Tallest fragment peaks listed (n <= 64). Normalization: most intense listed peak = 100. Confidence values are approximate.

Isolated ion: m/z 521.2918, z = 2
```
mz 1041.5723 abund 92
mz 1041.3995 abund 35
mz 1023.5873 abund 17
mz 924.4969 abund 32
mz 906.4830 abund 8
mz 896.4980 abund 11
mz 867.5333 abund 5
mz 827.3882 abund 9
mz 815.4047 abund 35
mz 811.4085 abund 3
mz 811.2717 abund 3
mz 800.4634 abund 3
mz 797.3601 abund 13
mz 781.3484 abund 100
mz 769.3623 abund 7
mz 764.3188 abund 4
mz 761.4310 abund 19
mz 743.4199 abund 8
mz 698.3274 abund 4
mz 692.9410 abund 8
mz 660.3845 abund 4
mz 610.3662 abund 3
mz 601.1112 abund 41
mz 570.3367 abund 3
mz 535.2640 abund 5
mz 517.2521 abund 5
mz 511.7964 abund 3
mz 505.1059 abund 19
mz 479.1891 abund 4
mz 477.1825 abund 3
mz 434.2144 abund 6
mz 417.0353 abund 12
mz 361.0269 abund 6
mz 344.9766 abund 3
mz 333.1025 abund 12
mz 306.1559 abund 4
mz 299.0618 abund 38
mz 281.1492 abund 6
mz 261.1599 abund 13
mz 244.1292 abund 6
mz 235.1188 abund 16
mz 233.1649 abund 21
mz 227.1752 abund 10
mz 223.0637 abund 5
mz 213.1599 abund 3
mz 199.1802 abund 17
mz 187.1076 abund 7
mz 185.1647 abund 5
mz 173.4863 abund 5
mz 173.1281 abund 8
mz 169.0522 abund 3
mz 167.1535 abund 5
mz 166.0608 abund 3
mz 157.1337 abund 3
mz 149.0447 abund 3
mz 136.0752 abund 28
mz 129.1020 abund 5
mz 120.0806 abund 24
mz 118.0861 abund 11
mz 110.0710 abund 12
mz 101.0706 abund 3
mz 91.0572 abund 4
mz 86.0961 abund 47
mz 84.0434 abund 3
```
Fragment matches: 84.0434 Imm-Q-NH3; 86.0961 Imm-L/I; 101.0706 Imm-Q; 110.0710 Imm-H; 118.0861 y1; 136.0752 Imm-Y; 199.1802 a2; 227.1752 b2; 281.1492 y2; 306.1559 int(PHA); 434.2144 int(PHAQ); 535.2640 int(PHAQT); 660.3845 b6; 698.3274 int(PHAQTY); 743.4199 b7-H2O; 761.4310 b7; 815.4047 y7; 896.4980 a8; 906.4830 b8-H2O; 924.4969 b8; 1041.5723 parent
Possible sequences:
- LLPHAQTYV | 95%
PTMs: none; Formula: C49H76N12O13; Mass error: +3.4 ppm; Intensity explained: 42%; Protein's organism: Homo sapiens; Measured neutral mass: 1040.569 Da; Order not shown by the fragments: P3-Q6

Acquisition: The origin of the sample is Homo sapiens. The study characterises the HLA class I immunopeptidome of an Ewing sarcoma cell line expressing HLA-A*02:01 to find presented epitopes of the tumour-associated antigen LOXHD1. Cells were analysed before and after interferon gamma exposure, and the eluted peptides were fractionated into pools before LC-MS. Sample details: run type: fraction series; strain: SK-N-MC expressing HLA-A*02:01; material: cells; health: Ewing sarcoma; treatment: untreated; extract: HLA class I peptides (bb7.2 immunoprecipitation); fraction: 7. Digestion enzyme: none used. The instrument in this experiment was Orbitrap Fusion.